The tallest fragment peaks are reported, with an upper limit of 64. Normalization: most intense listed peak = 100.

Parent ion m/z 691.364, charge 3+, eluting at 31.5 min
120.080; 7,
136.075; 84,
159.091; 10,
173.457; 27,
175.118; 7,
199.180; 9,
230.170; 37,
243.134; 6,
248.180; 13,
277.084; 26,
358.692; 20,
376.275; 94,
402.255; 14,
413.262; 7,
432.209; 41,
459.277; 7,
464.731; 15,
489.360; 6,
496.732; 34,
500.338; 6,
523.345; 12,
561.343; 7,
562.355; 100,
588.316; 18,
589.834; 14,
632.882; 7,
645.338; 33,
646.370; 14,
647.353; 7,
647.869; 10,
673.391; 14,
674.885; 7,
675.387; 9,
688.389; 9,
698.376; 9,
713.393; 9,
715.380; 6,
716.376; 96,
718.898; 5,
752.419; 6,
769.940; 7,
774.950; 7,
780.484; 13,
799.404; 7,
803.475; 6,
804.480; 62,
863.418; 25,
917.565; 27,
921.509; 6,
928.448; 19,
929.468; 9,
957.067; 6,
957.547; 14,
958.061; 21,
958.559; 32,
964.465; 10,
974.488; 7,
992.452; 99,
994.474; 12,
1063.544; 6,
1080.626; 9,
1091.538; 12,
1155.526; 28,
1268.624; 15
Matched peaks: y1 +K(tmt) at 376.275, y2 +W at 562.355, y4 +IE at 804.480, y5 +L at 917.565, y6 +Y at 1080.626, b2 +(tmt)-TA at 402.255, b3 +G at 459.277, b4 +E at 588.316, b5 +G at 645.338, b6 +A at 716.376, b7 +M(ox) at 863.418, b8 +E at 992.452, b9 +Y at 1155.526, y3-H2O at 673.391, b6-H2O at 698.376, a8 at 964.465, internal-IE at 243.134, internal-M(ox)E at 277.084, imm Y at 136.075, imm W at 159.091, whole tag at 230.170
First choice: (tmt)-TAGEGAM(ox)EYLIEWK(tmt) (99%)
Order taken from the database: T1-A2, I11-E12

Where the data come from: The sample under study is from Arabidopsis thaliana. The sample: material: seedling. Digestion was done with trypsin. Fragmentation was carried out by HCD, with Q Exactive as the instrument.